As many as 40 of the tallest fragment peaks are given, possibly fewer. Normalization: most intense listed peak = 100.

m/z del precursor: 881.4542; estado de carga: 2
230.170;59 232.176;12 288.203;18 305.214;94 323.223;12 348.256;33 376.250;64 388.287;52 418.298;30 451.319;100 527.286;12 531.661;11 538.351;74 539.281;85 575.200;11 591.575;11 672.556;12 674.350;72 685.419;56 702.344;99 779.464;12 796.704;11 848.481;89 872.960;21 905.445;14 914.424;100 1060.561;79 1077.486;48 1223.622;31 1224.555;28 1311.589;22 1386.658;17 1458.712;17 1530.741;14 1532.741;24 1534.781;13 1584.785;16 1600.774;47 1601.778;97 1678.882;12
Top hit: (tmtpro)-AM(diox)YPDYFSK(tmtpro) [90%]
Mods: a TMTpro tag on the N-terminus, dioxidation on M2 and a TMTpro tag on K9
Calculated monoisotopic mass: 1760.8941 Da
Explained intensity: 67%
Bond coverage: 7 of 8
Order taken from the database: P4-D5
Peak labels:
451.32 → y1+
914.42 → b5+
702.34 → b3+
305.21 → intact tag
848.48 → y4+
539.28 → b2+
1060.56 → y6+
538.35 → y2+
674.35 → a3+
376.25 → b1+
685.42 → y3+
1077.49 → b6+
348.26 → a1+
1223.62 → y7+
1224.56 → b7+
1311.59 → b8+
1386.66 → y8+

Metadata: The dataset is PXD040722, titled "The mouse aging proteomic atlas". Source organism: Mus musculus. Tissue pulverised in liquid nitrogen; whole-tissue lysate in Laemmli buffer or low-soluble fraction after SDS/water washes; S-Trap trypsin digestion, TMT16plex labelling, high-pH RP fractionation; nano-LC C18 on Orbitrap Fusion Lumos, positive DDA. The sample: strain: C57BL/6J; genotype: wild type; mixed in run: ages 6, 15, 24 and 30 months. Digestion enzyme: trypsin. For these measurements the instrument was Orbitrap Fusion Lumos.